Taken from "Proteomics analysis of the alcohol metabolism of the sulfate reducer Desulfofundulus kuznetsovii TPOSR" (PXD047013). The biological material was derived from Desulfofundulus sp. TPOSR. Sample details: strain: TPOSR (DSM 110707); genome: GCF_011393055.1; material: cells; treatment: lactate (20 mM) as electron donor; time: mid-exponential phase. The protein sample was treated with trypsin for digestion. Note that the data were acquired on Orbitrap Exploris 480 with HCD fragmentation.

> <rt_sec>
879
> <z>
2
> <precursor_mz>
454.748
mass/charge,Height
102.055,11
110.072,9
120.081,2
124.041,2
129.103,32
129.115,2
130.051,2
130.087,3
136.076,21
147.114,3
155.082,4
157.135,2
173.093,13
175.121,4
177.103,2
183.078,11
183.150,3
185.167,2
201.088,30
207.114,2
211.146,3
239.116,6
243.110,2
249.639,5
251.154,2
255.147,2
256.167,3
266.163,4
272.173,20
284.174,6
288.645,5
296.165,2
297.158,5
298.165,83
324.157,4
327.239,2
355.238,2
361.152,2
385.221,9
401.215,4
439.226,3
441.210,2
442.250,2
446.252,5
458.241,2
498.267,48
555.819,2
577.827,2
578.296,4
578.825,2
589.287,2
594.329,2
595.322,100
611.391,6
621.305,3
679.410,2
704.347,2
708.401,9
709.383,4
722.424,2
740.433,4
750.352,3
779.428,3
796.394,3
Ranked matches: {"EALPPEPR": 0.99}
Modifications: none; Molecular formula: C40H65N11O13; Explained intensity: 65%; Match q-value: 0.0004; Neutral mass: 907.481 Da; Residues whose order the peaks leave open: E1-A2
Peak identities:
| m/z | ion |
|---|---|
| 102.06 | a(1) |
| 129.12 | imm. R |
| 173.09 | a(2) |
| 175.12 | y(1) |
| 183.08 | b(2)-18 |
| 183.15 | internal-LP-28 |
| 201.09 | b(2) |
| 211.15 | internal-LP |
| 249.64 | y(4)^2+ |
| 255.15 | y(2)-17 |
| 272.17 | y(2) |
| 296.17 | b(3)-18 |
| 298.17 | y(5)^2+ |
| 324.16 | internal-PPE |
| 401.22 | y(3) |
| 498.27 | y(4) |
| 578.30 | y(5)-17 |
| 595.32 | y(5) |
| 708.40 | y(6) |